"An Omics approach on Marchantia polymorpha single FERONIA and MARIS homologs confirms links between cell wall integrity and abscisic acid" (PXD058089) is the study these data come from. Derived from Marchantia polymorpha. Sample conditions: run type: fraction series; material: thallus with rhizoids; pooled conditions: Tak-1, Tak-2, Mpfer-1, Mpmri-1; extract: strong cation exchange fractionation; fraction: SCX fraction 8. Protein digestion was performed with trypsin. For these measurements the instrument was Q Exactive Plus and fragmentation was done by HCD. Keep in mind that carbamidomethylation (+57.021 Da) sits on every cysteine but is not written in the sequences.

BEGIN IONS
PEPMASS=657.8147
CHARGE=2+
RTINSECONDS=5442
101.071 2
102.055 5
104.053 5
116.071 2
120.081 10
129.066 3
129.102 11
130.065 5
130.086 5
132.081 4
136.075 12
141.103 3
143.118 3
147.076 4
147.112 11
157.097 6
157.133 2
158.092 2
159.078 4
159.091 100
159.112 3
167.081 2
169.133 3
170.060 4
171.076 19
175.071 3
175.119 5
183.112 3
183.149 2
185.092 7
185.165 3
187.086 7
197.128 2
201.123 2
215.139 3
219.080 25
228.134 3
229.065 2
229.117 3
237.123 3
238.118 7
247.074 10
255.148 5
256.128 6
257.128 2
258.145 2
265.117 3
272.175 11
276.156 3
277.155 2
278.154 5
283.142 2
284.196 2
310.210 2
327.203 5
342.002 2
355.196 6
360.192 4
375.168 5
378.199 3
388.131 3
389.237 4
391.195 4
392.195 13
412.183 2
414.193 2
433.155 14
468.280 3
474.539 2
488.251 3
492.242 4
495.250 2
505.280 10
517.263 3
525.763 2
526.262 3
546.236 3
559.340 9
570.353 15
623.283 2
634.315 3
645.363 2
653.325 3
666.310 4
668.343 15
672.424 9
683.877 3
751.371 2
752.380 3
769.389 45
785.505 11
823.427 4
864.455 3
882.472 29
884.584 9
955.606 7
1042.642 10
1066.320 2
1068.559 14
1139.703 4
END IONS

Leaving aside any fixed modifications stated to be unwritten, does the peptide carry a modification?
No modifications to list.

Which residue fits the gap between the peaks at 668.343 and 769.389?
That is a gap of 101.046, so it matches threonine (T) (residue mass 101.048).

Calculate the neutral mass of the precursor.
Applying (m/z − 1.00728) × 2 yields 1313.615 Da.

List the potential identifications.
DMWLTYLNMK 99%

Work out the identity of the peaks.
147.112 y1, 278.154 y2, 392.195 y3, 505.280 y4, 668.343 y5, 769.389 y6, 882.472 y7, 1068.559 y8, 247.074 b2, 433.155 b3, 546.236 b4, 129.102 y1-18, 130.086 y1-17, 375.168 y3-17, 488.251 y4-17, 751.371 y6-18, 864.455 y7-18, 526.262 y8-17(2+), 229.065 b2-18, 219.080 a2, 197.128 LT-18 internal, 215.139 LT internal, 228.134 LN internal, 237.123 TY-28 internal, 265.117 TY internal, 277.155 YL internal, 360.192 LTY-18 internal, 378.199 LTY internal, 391.195 YLN internal, 492.242 TYLN internal, 104.053 imm(M), 136.075 imm(Y), 159.091 imm(W)

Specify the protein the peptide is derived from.
Pep3/Vps18/deep orange domain-containing protein (Mp_4g11360, A0AAF6B8S4), residues 398 to 407 (not unique: other genes encoding it, 1).

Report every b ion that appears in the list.
b2, b3 and b4.

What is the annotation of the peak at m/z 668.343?
m/z: 668.343 | Ion: y5 | Description: the last 5 residues (YLNMK), charge 1+

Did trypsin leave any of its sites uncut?
No missed cleavages.